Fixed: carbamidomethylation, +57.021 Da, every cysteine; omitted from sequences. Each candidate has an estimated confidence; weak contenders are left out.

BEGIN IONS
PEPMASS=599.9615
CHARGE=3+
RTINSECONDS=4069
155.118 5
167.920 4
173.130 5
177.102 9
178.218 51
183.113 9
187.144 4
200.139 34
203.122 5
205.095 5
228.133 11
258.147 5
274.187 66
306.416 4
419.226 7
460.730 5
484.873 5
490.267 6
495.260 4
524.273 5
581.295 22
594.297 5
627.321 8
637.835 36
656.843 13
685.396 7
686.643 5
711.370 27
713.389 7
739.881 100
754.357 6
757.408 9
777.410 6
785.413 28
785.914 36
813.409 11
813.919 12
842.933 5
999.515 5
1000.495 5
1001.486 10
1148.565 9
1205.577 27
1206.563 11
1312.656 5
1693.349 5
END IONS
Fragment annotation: 274.187: y_2, 581.295: y_8²⁺, 637.835: y_9²⁺, 711.370: y_10²⁺, 739.881: y_11²⁺, 813.409: y_12²⁺
First choice: DGFGFIK(+114.04)CVDRDVR - 90%
Calculated monoisotopic mass: 1796.8628 Da
Mass error: -0.1 ppm
Bonds covered: 6 of 13
Protein: Cold shock domain-containing protein E1 (CSDE1, O75534)
Organism: Homo sapiens
Order not shown by the fragments: D1-G2, K7-D12, V13-R14

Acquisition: Sample origin: Homo sapiens. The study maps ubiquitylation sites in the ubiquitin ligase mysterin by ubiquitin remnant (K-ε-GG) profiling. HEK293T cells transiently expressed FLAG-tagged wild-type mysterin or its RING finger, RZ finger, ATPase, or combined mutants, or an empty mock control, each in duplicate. Sample details: strain: HEK293T; material: cells; genotype: mysterin wild type overexpression; extract: K-ε-GG ubiquitin remnant peptide enrichment. Proteins were cut into peptides with trypsin. Fragmentation: HCD; instrument: Orbitrap Fusion Lumos.